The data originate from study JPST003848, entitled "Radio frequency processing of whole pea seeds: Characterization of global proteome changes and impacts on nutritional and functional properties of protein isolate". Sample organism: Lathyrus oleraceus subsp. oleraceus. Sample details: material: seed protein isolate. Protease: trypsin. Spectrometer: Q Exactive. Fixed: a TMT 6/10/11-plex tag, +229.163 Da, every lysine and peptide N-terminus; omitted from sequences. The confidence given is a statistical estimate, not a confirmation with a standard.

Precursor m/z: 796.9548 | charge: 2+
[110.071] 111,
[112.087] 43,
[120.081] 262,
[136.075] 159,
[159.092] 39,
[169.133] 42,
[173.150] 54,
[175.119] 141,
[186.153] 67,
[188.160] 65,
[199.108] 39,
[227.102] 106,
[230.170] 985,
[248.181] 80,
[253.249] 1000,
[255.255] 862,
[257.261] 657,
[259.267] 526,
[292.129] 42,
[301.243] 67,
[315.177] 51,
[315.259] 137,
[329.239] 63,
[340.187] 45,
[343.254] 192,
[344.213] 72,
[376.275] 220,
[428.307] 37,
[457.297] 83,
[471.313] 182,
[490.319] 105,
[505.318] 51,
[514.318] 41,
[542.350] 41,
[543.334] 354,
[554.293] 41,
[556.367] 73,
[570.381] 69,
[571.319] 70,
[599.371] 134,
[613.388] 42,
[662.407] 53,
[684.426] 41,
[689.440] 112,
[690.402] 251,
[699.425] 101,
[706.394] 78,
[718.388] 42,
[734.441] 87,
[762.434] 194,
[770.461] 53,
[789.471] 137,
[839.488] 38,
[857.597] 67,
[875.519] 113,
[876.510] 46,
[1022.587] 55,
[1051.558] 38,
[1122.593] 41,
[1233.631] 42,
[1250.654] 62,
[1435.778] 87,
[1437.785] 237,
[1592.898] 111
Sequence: LQAGYLFPEIGR, secure, 99%
Explained intensity: 34%; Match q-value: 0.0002; Species: Pisum sativum; Observed mass: 1591.895 Da
Interpreted peaks: whole tag 230.170; imm. F 120.081; b5 762.434; b1 343.254; b2 471.313; imm. Y 136.075; y1 175.119; a1 315.259; b4 599.371; b6 875.519; precursor 1592.898; a5 734.441; y5 571.319; y11 1250.654; b7 1022.587; int(PEI) 340.187; imm. R-NH3 112.087; int(AGY) 292.129; y6 718.388; y11-NH3 1233.631; y5-NH3 554.293; b3 542.350; y10 1122.593; y9 1051.558